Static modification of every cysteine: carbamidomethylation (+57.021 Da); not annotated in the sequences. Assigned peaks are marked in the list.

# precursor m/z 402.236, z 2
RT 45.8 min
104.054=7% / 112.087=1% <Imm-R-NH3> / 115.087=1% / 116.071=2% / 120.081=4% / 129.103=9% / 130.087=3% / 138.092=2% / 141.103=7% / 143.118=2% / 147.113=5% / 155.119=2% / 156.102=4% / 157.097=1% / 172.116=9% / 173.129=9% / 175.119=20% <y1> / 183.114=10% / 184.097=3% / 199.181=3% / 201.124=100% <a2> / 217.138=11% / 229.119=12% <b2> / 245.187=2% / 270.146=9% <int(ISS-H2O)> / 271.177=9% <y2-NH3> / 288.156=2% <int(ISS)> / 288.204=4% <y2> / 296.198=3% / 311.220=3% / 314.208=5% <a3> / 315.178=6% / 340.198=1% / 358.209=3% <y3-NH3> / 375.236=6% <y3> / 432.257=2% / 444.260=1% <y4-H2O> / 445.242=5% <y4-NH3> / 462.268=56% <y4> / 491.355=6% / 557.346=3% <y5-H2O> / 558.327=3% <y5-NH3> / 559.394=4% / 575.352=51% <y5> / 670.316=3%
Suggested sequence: DLISSIR [95%]
PTMs: none
Chemical formula: C34H62N10O12
Calculated monoisotopic mass: 802.4549 Da
Share of listed intensity explained: 70%
Bonds covered: 5 of 6

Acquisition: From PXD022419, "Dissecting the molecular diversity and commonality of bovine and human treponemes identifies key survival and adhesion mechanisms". Sample details: material: cell pellet. Proteins were proteolysed with trypsin. Spectrometer: Q Exactive.